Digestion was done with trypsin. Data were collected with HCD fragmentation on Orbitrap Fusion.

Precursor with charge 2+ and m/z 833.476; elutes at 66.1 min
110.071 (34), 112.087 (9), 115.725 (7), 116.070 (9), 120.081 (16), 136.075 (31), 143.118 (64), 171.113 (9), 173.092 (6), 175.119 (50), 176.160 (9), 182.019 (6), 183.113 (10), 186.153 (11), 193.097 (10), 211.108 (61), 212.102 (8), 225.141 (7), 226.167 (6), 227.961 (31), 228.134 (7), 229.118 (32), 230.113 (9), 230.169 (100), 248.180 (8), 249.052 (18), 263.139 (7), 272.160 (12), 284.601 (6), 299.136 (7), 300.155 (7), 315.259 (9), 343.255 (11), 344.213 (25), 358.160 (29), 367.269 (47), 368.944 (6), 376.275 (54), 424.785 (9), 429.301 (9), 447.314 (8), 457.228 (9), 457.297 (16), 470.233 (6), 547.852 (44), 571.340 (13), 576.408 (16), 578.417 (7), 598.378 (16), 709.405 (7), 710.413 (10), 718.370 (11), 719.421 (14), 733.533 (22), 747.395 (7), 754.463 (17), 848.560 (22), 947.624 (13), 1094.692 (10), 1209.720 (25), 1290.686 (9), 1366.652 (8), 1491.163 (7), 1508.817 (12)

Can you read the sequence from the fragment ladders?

The precursor has m/z 833.476 and charge 2+, which gives a neutral mass of 1664.937 Da.

y ions: C-terminus first, starting mass water plus a proton (19.018):
y1 376.275: +357.257 = K(+229.16)
y2 733.533: +357.258 = K(+229.16)
y3 848.560: +115.027 = D
y4 947.624: +99.064 = V
y5 1094.692: +147.068 = F
y6 1209.720: +115.028 = D
Delta (MH+ - last y): 456.22 = a gap that this step does not resolve

b ions in order from the N-terminus, measured from a proton (1.007):
b2 229.118: +228.111 = a gap (could be D + L/I, or E + V, or M + P, in either order)
b3 358.160: +129.042 = E
b4 457.228: +99.068 = V
b 1290.686: +833.458 = a gap that this step does not resolve
Between the last b ion and the whole peptide (MH+ - H2O): 357.25 = K(+229.16)

Together the steps give [228.111 Da]EVDFVDK(+229.16)K(+229.16), with each open stretch written as its mass.

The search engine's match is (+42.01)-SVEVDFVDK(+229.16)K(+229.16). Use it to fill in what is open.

- (+42.01)-SV: calculated 228.111, observed 228.111
The peptide's calculated mass is 1664.939 Da.

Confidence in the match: almost certain
Peak identities: [(120.081, "immonium F"), (211.108, "b(2)-H2O"), (229.118, "b(2)"), (230.169, "whole tag"), (358.160, "b(3)"), (376.275, "y(1)"), (457.228, "b(4)"), (547.852, "y(5)++"), (710.413, "y(8)-H2O++"), (719.421, "y(8)++"), (733.533, "y(2)"), (848.560, "y(3)"), (947.624, "y(4)"), (1094.692, "y(5)"), (1209.720, "y(6)"), (1290.686, "b(9)")]